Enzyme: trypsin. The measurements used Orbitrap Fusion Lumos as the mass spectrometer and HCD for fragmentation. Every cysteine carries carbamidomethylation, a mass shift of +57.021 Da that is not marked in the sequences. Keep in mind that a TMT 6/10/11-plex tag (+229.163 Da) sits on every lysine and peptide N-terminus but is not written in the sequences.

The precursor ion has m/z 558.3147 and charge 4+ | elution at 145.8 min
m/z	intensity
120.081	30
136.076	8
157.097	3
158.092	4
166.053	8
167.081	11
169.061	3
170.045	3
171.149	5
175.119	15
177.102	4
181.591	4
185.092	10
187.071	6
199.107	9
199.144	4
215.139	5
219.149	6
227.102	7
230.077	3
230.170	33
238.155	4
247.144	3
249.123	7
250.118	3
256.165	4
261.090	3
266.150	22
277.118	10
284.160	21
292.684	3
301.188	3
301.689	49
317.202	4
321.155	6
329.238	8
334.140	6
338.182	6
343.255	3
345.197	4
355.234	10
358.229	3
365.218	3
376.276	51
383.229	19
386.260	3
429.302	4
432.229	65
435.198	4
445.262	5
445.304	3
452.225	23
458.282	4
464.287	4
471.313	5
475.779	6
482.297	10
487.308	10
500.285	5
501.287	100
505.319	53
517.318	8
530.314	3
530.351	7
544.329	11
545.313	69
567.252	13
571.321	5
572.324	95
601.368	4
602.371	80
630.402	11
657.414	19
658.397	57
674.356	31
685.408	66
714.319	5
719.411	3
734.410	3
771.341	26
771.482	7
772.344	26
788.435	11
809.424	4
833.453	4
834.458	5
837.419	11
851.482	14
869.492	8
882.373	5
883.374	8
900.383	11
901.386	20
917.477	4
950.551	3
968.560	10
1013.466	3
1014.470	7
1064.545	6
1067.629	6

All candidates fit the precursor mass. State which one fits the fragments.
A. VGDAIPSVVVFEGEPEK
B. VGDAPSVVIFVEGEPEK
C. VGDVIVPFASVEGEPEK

Answer: A
Series b and y, matched ions: 15 for A, 11 for B and 9 for C.

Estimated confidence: very strong, 99%
Annotated peaks: y1 376.276 | y2 505.319 | y3 602.371 | y3++ 301.689 | y5 788.435 | y6 917.477 | y7 1064.545 | b1 329.238 | b2 386.260 | b3 501.287 | b4 572.324 | b5 685.408 | b7 869.492 | b8 968.560 | b9 1067.629 | y2-H2O 487.308 | y3-H2O++ 292.684 | b7-H2O 851.482 | b8-H2O 950.551 | a4 544.329 | a5 657.414 | int(PS-CO) 157.097 | int(PS-H2O) 167.081 | int(VV-CO) 171.149 | int(PS) 185.092 | int(DA) 187.071 | int(EP-CO) 199.107 | int(VV) 199.144 | int(VF-CO) 219.149 | int(EP) 227.102 | int(VF) 247.144 | int(FE-CO) 249.123 | int(PSV-H2O) 266.150 | int(FE) 277.118 | int(PSV) 284.160 | int(FEG) 334.140 | int(PSVV) 383.229 | int(PSVVV) 482.297 | imm F 120.081 | tag ion 230.170